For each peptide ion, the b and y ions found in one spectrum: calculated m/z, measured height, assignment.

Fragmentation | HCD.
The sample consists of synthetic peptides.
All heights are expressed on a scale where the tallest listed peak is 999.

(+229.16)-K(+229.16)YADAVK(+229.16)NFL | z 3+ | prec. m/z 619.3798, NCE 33
(279.17, 30) = y2
(294.22, 80) = b1(2+)
(375.75, 70) = b2(2+)
(411.27, 100) = b3(2+)
(468.78, 999) = b4(2+)
(504.30, 170) = b5(2+)
(553.83, 160) = b6(2+)
(587.43, 20) = b1
(732.46, 80) = b7(2+)
(750.47, 110) = y4
(789.48, 60) = b8(2+)
(920.58, 240) = y6
(936.56, 30) = b4
(1007.59, 20) = b5
(1035.60, 60) = y7
(1106.64, 40) = y8
(1269.70, 20) = y9

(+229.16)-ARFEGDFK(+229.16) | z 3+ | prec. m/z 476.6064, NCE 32
(229.16, 110) = b2(2+)
(262.18, 60) = y2(2+)
(301.21, 30) = b1
(302.69, 20) = b3(2+)
(367.21, 200) = b4(2+)
(376.28, 380) = y1
(395.72, 20) = b5(2+)
(453.24, 999) = b6(2+)
(523.34, 789) = y2
(526.77, 30) = b7(2+)
(564.31, 20) = y7(2+)
(638.37, 170) = y3
(695.39, 380) = y4
(824.44, 60) = y5
(905.47, 150) = b6
(971.50, 50) = y6
(1052.54, 40) = b7

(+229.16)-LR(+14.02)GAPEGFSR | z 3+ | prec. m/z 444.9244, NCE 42
(175.12, 949) = y1
(257.19, 140) = b2(2+)
(262.15, 150) = y2
(321.22, 170) = b4(2+)
(343.25, 290) = b1
(346.67, 100) = y6(2+)
(409.22, 110) = y3
(434.27, 290) = b6(2+)
(462.78, 260) = b7(2+)
(466.24, 999) = y4
(595.28, 529) = y5
(692.34, 370) = y6
(820.39, 280) = y8

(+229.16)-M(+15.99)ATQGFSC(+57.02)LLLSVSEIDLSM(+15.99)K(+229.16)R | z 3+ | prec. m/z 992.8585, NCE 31
(175.12, 250) = y1
(377.21, 83) = b1
(440.27, 999) = y5(2+)
(448.24, 166) = b2
(549.29, 166) = b3
(554.32, 166) = y7(2+)
(662.36, 166) = y9(2+)
(677.35, 250) = b4
(734.37, 250) = b5
(755.41, 166) = y11(2+)
(766.44, 83) = y4
(811.95, 166) = y12(2+)
(868.49, 166) = y13(2+)
(879.53, 166) = y5
(881.44, 416) = b6
(968.47, 250) = b7
(994.56, 333) = y6
(1005.05, 166) = y15(2+)
(1048.57, 250) = y16(2+)
(1107.64, 250) = y7
(1128.50, 333) = b8
(1150.61, 500) = y18(2+)
(1214.64, 250) = y19(2+)
(1236.68, 250) = y8
(1241.59, 333) = b9
(1265.17, 250) = y20(2+)
(1300.68, 500) = y21(2+)
(1323.71, 583) = y9
(1354.67, 333) = b10
(1401.73, 166) = b21(2+)
(1422.78, 166) = y10
(1467.75, 166) = b11
(1509.81, 583) = y11
(1622.90, 166) = y12

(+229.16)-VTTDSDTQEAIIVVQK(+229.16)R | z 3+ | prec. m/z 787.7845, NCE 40
(175.12, 999) = y1
(329.24, 573) = b1
(429.79, 73) = y5(2+)
(430.29, 378) = b2
(486.33, 134) = y6(2+)
(531.33, 231) = b3
(532.38, 73) = y2
(542.87, 110) = y7(2+)
(646.36, 719) = b4
(660.44, 183) = y3
(733.39, 256) = b5
(757.47, 207) = y11(2+)
(759.50, 280) = y4
(848.42, 962) = b6
(949.47, 341) = b7
(966.53, 122) = y15(2+)
(971.66, 609) = y6
(1077.53, 244) = b8
(1084.74, 244) = y7
(1094.12, 146) = b16(2+)
(1155.78, 317) = y8
(1206.57, 256) = b9
(1277.61, 195) = b10

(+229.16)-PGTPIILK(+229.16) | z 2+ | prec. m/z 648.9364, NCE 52
(327.22, 70) = b1
(376.28, 809) = y1
(384.24, 999) = b2
(485.29, 739) = b3
(489.36, 430) = y2
(582.34, 30) = b4
(602.44, 170) = y3
(695.43, 150) = b5
(715.53, 20) = y4
(808.51, 30) = b6
(812.58, 60) = y5

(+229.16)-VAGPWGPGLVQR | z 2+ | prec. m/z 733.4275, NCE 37
(175.12, 400) = y1
(303.18, 80) = y2
(329.24, 779) = b1
(400.28, 500) = b2
(402.25, 60) = y3
(457.30, 390) = b3
(515.33, 40) = y4
(554.35, 40) = b4
(572.35, 30) = y5
(669.40, 180) = y6
(726.43, 270) = y7
(740.43, 300) = b5
(797.45, 400) = b6
(912.51, 90) = y8
(951.52, 290) = b8
(1009.56, 340) = y9
(1064.61, 200) = b9
(1066.58, 569) = y10
(1137.62, 999) = y11
(1163.68, 100) = b10
(1291.74, 140) = b11

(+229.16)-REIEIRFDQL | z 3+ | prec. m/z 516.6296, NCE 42
(132.10, 354) = y1
(193.64, 354) = b1(2+)
(258.16, 419) = b2(2+)
(314.70, 97) = b3(2+)
(379.22, 999) = b4(2+)
(386.27, 97) = b1
(435.77, 387) = b5(2+)
(513.82, 64) = b6(2+)
(515.31, 64) = b2
(517.29, 322) = y8(2+)
(587.35, 193) = b7(2+)
(644.86, 676) = b8(2+)
(678.36, 193) = y5
(708.89, 64) = b9(2+)
(757.44, 226) = b4
(791.44, 161) = y6
(870.52, 64) = b5
(920.48, 129) = y7
(1033.57, 64) = y8
(1162.61, 64) = y9

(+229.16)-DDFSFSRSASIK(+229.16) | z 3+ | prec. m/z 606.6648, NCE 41
(345.20, 340) = b1
(376.28, 899) = y1
(445.78, 40) = y6(2+)
(460.22, 999) = b2
(489.30, 30) = y7(2+)
(489.36, 320) = y2
(542.77, 140) = b7(2+)
(562.83, 60) = y8(2+)
(576.39, 559) = y3
(586.28, 40) = b8(2+)
(606.35, 190) = y9(2+)
(621.80, 30) = b9(2+)
(647.43, 320) = y4
(665.32, 120) = b10(2+)
(679.89, 549) = y10(2+)
(694.32, 709) = b4
(721.86, 70) = b11(2+)
(734.46, 549) = y5
(737.40, 320) = y11(2+)
(841.39, 300) = b5
(928.42, 170) = b6
(977.59, 10) = y7
(1242.60, 10) = b9
(1329.63, 20) = b10
(1442.71, 10) = b11

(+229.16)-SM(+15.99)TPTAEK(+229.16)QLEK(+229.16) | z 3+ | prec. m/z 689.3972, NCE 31
(317.20, 154) = b1
(376.28, 307) = y1
(464.24, 77) = b2
(505.32, 154) = y2
(552.36, 384) = y5(2+)
(565.29, 154) = b3
(616.88, 77) = y6(2+)
(618.40, 230) = y3
(652.40, 154) = y7(2+)
(660.87, 154) = b8(2+)
(724.89, 154) = b9(2+)
(746.46, 154) = y4
(751.45, 999) = y9(2+)
(781.44, 77) = b10(2+)
(801.98, 154) = y10(2+)
(845.96, 154) = b11(2+)
(963.47, 77) = b7

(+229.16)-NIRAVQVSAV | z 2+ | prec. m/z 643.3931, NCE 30
(118.09, 50) = y1
(189.12, 140) = y2
(276.16, 70) = y3
(344.21, 60) = b1
(375.22, 30) = y4
(392.26, 30) = b5(2+)
(456.28, 310) = b6(2+)
(457.30, 80) = b2
(503.28, 20) = y5
(505.82, 410) = b7(2+)
(549.34, 899) = b8(2+)
(584.85, 999) = b9(2+)
(613.40, 40) = b3
(783.50, 60) = b5
(911.56, 100) = b6
(942.57, 40) = y9
(1010.63, 80) = b7
(1097.66, 70) = b8
(1168.70, 20) = b9